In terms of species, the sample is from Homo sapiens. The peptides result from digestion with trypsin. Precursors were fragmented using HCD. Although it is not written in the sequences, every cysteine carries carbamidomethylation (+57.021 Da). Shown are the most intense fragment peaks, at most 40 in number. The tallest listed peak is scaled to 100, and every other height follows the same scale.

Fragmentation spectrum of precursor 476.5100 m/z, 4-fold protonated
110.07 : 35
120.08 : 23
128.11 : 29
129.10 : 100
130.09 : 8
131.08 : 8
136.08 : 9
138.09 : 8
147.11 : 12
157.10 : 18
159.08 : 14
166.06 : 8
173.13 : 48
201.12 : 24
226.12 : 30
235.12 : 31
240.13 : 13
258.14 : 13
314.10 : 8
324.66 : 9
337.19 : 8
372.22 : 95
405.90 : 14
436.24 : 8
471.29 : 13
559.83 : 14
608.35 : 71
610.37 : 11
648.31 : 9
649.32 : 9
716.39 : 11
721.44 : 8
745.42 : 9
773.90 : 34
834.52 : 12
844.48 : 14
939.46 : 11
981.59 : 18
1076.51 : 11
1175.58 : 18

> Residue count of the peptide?
17 residues long.

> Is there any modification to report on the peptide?
No modification to report.

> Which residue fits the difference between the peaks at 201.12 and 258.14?
The spacing comes out at 57.02. That corresponds to glycine (G), residue mass 57.02.

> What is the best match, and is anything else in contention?
VTGVDTDPHFIIHVPQK
Assignment confidence: 0.90
Alternatives: none

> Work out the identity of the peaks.
110.07 = Imm-H; 120.08 = Imm-F; 129.10 = y1-H2O; 130.09 = y1-NH3; 131.08 = int TG-CO; 138.09 = y2²⁺; 147.11 = y1; 157.10 = int GV; 159.08 = int TG; 173.13 = a2; 201.12 = b2; 226.12 = int PQ; 235.12 = int PH; 240.13 = b3-H2O; 258.14 = b3; 372.22 = y3; 405.90 = y10³⁺; 471.29 = y4; 559.83 = y9²⁺; 608.35 = y5; 716.39 = y12²⁺; 721.44 = y6; 745.42 = int PHFIIH; 773.90 = y13²⁺; 834.52 = y7; 981.59 = y8